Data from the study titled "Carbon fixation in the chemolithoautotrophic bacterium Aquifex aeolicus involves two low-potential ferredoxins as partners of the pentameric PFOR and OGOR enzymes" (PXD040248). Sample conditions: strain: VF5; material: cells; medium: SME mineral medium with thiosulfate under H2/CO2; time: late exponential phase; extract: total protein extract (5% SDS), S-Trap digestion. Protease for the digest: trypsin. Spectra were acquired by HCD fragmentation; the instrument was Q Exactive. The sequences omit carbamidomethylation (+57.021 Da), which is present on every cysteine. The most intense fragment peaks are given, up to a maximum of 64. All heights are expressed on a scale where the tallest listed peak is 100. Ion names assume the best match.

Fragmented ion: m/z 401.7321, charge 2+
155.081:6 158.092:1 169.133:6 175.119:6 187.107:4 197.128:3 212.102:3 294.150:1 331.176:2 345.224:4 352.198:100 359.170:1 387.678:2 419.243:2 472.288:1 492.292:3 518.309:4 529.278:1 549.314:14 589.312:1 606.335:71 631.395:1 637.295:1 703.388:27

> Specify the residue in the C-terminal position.
R = arginine.

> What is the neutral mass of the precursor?
Neutral mass: 801.450 Da; formula: (m/z − 1.00728) × 2.

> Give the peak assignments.
155.081,int(PG)
158.092,y(1)-NH3
169.133,a(2)
175.119,y(1)
197.128,b(2)
212.102,int(PGG)
345.224,y(3)
352.198,y(7)^2+
359.170,int(PGGF)
492.292,y(4)
529.278,int(PGGFGI)
549.314,y(5)
589.312,y(6)-NH3
606.335,y(6)
703.388,y(7)

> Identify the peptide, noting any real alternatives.
VPGGFGIR (0.99)

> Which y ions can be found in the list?
y1, y3, y4, y5, y6 and y7.

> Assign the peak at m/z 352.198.
The ion y(7)^2+ gives the peak at m/z 352.198; it corresponds to the last 7 residues (PGGFGIR), charge 2+.

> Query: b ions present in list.
b2.